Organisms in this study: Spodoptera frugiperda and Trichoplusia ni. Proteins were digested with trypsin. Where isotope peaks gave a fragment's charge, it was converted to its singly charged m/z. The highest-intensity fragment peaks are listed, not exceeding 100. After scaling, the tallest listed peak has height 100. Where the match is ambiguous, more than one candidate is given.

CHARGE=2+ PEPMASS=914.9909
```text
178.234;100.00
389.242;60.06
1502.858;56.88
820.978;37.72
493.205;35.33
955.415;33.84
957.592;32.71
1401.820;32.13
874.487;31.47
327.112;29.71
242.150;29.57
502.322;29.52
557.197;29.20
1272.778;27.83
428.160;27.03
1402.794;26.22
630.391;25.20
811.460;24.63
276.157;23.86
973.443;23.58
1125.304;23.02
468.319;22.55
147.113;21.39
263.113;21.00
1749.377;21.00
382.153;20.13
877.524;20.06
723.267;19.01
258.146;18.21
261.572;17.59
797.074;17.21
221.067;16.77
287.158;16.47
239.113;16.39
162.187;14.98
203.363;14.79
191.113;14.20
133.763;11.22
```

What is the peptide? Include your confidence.
(ac)-M(ox)HTETTLTLIQILEK (firm, 99%)

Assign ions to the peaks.
147.113 is y1; 239.113 is internal-HT; 242.150 is internal-IQ; 258.146 is y2-H2O; 263.113 is b2-CH4SO; 276.157 is y2; 327.112 is b2; 389.242 is y3; 428.160 is b3; 468.319 is internal-LIQI; 493.205 is b4-CH4SO; 502.322 is y4; 557.197 is b4; 630.391 is y5; 811.460 is y14-H2O(2+); 955.415 is b8-H2O; 957.592 is y8; 973.443 is b8; 1272.778 is y11; 1401.820 is y12; 1502.858 is y13

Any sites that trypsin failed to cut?
Count: 0.

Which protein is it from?
SFRICE_008262 (SFRICE_008262, A0A2H1VCV7, Spodoptera frugiperda), residues 50 to 64 (not unique: other genes encoding it, 2).

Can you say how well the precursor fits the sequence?
Compared with the calculated m/z (914.9899), the error amounts to +1.1 ppm.

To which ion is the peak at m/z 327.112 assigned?
The ion observed at m/z 327.112 is b2. It represents the first 2 residues (MH), charge 1+.